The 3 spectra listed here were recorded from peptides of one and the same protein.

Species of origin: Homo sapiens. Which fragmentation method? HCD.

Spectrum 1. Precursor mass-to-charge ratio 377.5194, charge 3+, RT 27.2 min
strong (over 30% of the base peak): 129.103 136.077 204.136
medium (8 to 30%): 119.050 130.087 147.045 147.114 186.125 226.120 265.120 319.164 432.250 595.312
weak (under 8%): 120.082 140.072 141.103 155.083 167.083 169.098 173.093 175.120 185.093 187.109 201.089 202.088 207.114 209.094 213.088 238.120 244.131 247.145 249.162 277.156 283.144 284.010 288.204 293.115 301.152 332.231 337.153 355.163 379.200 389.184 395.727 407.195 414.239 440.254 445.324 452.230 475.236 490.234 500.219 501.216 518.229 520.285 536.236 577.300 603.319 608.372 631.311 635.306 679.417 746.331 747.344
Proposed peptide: YEDKYLDGK [almost certain, 99%]
Peaks accounted for:
m/z 129.103: y1-H2O
m/z 130.087: y1-NH3
m/z 136.077: immonium Y
m/z 147.114: y1
m/z 186.125: y2-H2O
m/z 187.109: y2-NH3
m/z 204.136: y2
m/z 244.131: int DK
m/z 249.162: int YL-CO
m/z 265.120: a2
m/z 277.156: int YL
m/z 293.115: b2
m/z 301.152: y3-H2O
m/z 319.164: y3
m/z 407.195: int DKY
m/z 414.239: y4-H2O
m/z 432.250: y4
m/z 475.236: y8-H2O(2+)
m/z 518.229: b4-H2O
m/z 536.236: b4
m/z 577.300: y5-H2O
m/z 595.312: y5

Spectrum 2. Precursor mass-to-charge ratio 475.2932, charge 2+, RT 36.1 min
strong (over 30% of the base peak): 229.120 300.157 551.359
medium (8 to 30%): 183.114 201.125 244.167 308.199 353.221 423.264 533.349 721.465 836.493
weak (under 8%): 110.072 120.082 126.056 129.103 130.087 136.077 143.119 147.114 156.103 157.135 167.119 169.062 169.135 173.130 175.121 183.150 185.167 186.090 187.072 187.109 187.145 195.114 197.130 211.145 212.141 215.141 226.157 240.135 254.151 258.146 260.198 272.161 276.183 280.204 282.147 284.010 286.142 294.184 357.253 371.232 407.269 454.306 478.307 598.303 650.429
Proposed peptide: IDAVPPLPK [almost certain, 99%]
Peaks accounted for:
m/z 129.103: y1-H2O
m/z 130.087: y1-NH3
m/z 147.114: y1
m/z 167.119: int PP-CO
m/z 169.135: int VP-CO
m/z 183.150: int PL-CO
m/z 187.072: int DA
m/z 195.114: int PP
m/z 197.130: int VP
m/z 201.125: a2
m/z 211.145: int PL
m/z 226.157: y2-H2O
m/z 229.120: b2
m/z 244.167: y2
m/z 272.161: a3
m/z 276.183: y5(2+)
m/z 282.147: b3-H2O
m/z 286.142: int DAV
m/z 294.184: int VPP
m/z 300.157: b3
m/z 308.199: int PPL
m/z 357.253: y3
m/z 407.269: int VPPL
m/z 454.306: y4
m/z 551.359: y5
m/z 650.429: y6
m/z 721.465: y7
m/z 836.493: y8

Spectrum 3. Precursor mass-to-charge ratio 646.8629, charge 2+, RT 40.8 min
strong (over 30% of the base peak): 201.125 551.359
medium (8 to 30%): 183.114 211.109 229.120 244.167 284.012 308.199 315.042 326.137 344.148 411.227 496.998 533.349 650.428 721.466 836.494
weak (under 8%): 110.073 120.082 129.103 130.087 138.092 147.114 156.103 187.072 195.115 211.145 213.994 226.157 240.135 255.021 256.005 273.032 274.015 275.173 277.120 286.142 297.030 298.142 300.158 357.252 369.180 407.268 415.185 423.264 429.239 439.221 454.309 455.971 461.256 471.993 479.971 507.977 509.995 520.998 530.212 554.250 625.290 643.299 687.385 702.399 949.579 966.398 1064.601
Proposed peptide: EVDIDAVPPLPK [almost certain, 99%]
Peaks accounted for:
m/z 129.103: y1-H2O
m/z 130.087: y1-NH3
m/z 147.114: y1
m/z 187.072: int DA
m/z 195.115: int PP
m/z 201.125: a2
m/z 211.109: b2-H2O
m/z 211.145: int PL
m/z 226.157: y2-H2O
m/z 229.120: b2
m/z 244.167: y2
m/z 286.142: int DAV
m/z 300.158: int IDA
m/z 308.199: int PPL
m/z 326.137: b3-H2O
m/z 344.148: b3
m/z 357.252: y3
m/z 407.268: int VPPL
m/z 415.185: int DIDA
m/z 439.221: b4-H2O
m/z 454.309: y4
m/z 551.359: y5
m/z 554.250: b5-H2O
m/z 625.290: b6-H2O
m/z 643.299: b6
m/z 650.428: y6
m/z 721.466: y7
m/z 836.494: y8
m/z 949.579: y9
m/z 1064.601: y10

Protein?
Mimecan (OGN, P20774).

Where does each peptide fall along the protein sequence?
YEDKYLDGK (47-55), EVDIDAVPPLPK (108-119), IDAVPPLPK (111-119).

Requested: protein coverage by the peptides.
21 of 298 residues, which is 7%.